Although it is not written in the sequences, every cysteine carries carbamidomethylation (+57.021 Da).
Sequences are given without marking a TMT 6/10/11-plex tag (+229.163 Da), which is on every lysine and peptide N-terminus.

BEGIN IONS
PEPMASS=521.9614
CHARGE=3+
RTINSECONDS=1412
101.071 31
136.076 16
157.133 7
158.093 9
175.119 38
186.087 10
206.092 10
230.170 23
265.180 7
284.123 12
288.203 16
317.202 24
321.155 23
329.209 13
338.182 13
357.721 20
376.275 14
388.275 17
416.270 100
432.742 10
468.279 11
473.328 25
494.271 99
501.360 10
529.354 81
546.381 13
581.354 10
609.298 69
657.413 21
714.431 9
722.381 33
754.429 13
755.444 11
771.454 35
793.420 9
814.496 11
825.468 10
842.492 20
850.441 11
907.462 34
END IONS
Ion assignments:
416.270: b2
494.271: y4
529.354: b3
609.298: y5
175.119: y1
771.454: b6
907.462: y9
722.381: y6
101.071: imm Q
317.202: b1
230.170: tag ion
321.155: y2-NH3
657.413: b4
842.492: b7
388.275: a2
136.076: imm Y
754.429: b6-NH3
338.182: y2
850.441: y8
814.496: a7
501.360: a3
186.087: int(QG)
825.468: b7-NH3
793.420: y7
158.093: y1-NH3
714.431: b5
Call: SVLQGGALDGVYR
Confidence in the match: 99%
Other possibilities: none close
Chemical formula: C66[13C]4H115N18[15N]O21
Calculated mass: 1562.8619 Da
Precursor error: +0.3 ppm
Share of listed intensity explained: 81%
Backbone bonds with an ion: 11 of 12
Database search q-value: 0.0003
Protein match: Carbonic anhydrase 2 (CA2, P07630)
Position in protein: 77-89
Precursor neutral mass: 1562.862 Da

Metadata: The sample was taken from Gallus gallus. The sample: strain: specific-pathogen-free chicken; material: bursa of Fabricius; fraction: 8. Proteolytic enzyme: trypsin. Fragmentation by HCD; spectra measured on Q Exactive Plus.